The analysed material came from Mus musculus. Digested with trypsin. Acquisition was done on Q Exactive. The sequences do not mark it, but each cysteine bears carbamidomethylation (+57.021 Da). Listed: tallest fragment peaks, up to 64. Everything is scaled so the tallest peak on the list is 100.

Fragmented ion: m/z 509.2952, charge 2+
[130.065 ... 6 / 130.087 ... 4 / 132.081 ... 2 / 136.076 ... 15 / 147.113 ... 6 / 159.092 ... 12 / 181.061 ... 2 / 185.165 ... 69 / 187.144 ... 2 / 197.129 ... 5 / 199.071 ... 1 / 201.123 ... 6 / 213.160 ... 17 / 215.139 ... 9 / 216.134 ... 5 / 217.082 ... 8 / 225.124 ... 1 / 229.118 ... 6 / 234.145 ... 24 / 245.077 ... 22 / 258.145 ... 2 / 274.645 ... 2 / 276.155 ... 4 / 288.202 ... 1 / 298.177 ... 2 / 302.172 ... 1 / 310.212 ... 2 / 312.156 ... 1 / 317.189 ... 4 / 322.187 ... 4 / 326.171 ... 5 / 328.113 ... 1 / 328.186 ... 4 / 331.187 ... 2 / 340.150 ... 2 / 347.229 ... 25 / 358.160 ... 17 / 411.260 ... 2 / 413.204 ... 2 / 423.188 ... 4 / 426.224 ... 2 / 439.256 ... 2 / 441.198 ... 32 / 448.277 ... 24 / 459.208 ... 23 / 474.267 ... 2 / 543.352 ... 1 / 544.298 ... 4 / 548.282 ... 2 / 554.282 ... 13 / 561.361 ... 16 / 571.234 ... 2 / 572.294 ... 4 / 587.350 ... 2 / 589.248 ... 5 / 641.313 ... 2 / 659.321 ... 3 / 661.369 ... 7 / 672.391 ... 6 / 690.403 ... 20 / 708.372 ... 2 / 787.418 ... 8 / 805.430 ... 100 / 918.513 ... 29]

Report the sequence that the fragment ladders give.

The 2+ precursor at m/z 509.2952 corresponds to a neutral mass of 1016.576 Da.

y ladder as read from the C-terminus, with water plus a proton (19.018) as the base:
y1 147.113: +128.095 = K
y2 234.145: +87.032 = S
y3 347.229: +113.084 = L/I
y4 448.277: +101.048 = T
y5 561.361: +113.084 = L/I
y6 690.403: +129.042 = E
y7 805.430: +115.027 = D
y8 918.513: +113.083 = L/I
Interval from the last y ion to the full peptide (MH+): 99.07 = V

The b ladder begins at 1.007 (a proton) and is read from the N-terminus:
b2 213.160: +212.153 = a gap that fits L/I + V (order open)
b3 328.186: +115.026 = D

Match: VLDELTLSK, calculated mass 1016.575 Da. The ladders do not distinguish L from I.

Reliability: secure, 99%
Explained peaks: 147.113 -> y1+; 234.145 -> y2+; 347.229 -> y3+; 448.277 -> y4+; 561.361 -> y5+; 690.403 -> y6+; 805.430 -> y7+; 918.513 -> y8+; 213.160 -> b2+; 328.186 -> b3+; 130.087 -> y1-NH3+; 216.134 -> y2-H2O+; 543.352 -> y5-H2O+; 672.391 -> y6-H2O+; 787.418 -> y7-H2O+; 185.165 -> a2+; 187.144 -> int. LT-CO; 197.129 -> int. LT-H2O; 201.123 -> int. LS; 215.139 -> int. LT; 217.082 -> int. DE-CO; 229.118 -> int. LD; 245.077 -> int. DE; 302.172 -> int. TLS; 340.150 -> int. LDE-H2O; 358.160 -> int. LDE; 459.208 -> int. DELT